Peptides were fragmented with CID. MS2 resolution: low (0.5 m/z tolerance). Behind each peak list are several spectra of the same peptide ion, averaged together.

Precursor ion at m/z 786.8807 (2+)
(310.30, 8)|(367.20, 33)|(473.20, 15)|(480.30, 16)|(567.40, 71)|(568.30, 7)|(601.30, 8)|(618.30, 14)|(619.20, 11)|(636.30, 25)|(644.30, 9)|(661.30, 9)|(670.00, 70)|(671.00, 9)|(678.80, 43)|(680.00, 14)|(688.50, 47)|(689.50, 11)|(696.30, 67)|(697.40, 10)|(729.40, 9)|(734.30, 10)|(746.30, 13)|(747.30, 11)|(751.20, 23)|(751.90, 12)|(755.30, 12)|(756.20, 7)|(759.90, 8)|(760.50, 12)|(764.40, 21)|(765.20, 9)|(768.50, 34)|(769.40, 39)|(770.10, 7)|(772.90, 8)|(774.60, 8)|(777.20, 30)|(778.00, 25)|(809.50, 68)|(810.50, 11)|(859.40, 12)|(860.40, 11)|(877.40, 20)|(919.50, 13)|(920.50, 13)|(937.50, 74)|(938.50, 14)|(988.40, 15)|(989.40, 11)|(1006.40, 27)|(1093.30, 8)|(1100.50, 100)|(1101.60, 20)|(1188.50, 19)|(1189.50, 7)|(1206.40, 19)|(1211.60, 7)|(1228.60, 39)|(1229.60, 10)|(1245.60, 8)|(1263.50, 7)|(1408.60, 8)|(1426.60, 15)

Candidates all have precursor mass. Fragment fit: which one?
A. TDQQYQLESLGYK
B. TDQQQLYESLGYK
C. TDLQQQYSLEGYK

A, i.e. TDQQYQLESLGYK. b and y ions with a match: 19 for A, 17 for B and 9 for C.

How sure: confident, 99%
Fragment assignments: {"310.30": "y2 +YK", "367.20": "y3 +G", "480.30": "y4 +L", "567.40": "y5 +S", "696.30": "y6 +E", "809.50": "y7 +L", "937.50": "y8 +Q", "1100.50": "y9 +Y", "1228.60": "y10 +Q", "678.80": "y11^2 +Q", "473.20": "b4", "636.30": "b5 +Y", "764.40": "b6 +Q", "877.40": "b7 +L", "1006.40": "b8 +E", "1093.30": "b9 +S", "1263.50": "b11 +LG", "1426.60": "b12 +Y", "919.50": "y8-H2O", "920.50": "y8-NH3", "1211.60": "y10-NH3", "670.00": "y11-H2O^2", "618.30": "b5-H2O", "746.30": "b6-H2O", "859.40": "b7-H2O", "988.40": "b8-H2O", "1188.50": "b10-H2O", "1245.60": "b11-H2O", "1408.60": "b12-H2O", "568.30": "y5 isotope", "697.40": "y6 isotope", "810.50": "y7 isotope", "938.50": "y8 isotope", "1101.60": "y9 isotope", "1229.60": "y10 isotope"}